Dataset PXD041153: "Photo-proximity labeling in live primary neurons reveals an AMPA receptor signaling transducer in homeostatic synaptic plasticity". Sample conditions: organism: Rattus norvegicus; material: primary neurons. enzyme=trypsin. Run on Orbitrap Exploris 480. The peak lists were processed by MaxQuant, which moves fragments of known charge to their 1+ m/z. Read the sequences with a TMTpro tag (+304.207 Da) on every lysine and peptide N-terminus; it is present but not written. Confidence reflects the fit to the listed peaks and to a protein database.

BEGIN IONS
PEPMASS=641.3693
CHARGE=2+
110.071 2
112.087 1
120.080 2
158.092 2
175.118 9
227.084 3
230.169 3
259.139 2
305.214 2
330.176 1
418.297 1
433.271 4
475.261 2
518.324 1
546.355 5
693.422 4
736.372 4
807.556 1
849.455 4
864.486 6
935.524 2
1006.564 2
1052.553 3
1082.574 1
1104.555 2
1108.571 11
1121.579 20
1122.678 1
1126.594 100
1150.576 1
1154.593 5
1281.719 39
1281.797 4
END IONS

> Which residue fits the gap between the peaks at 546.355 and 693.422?
Observed 147.067, residue mass 147.068, matched to phenylalanine (F).

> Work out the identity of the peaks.
175.118,y1 +R
475.261,y5
736.372,y7 +FN
849.455,y8 +L
433.271,b1 +Q
546.355,b2 +L
693.422,b3 +F
864.486,b5 +NG
935.524,b6 +A
1006.564,b7 +A
158.092,y1-NH3
259.139,y2-NH3
330.176,y3-NH3
1281.719,prec
112.087,immonium R-NH3
120.080,immonium F
305.214,intact tag

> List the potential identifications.
QLFNGAATR
ID confidence: fairly high

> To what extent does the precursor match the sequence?
Error in ppm: +6.1 (calculated m/z 641.3654).

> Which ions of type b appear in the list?
b1, b2, b3, b5, b6 and b7.

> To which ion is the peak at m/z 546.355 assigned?
m/z: 546.355 | Ion: b2 | Description: the first 2 residues (QL), charge 1+

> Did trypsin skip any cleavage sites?
Zero missed sites.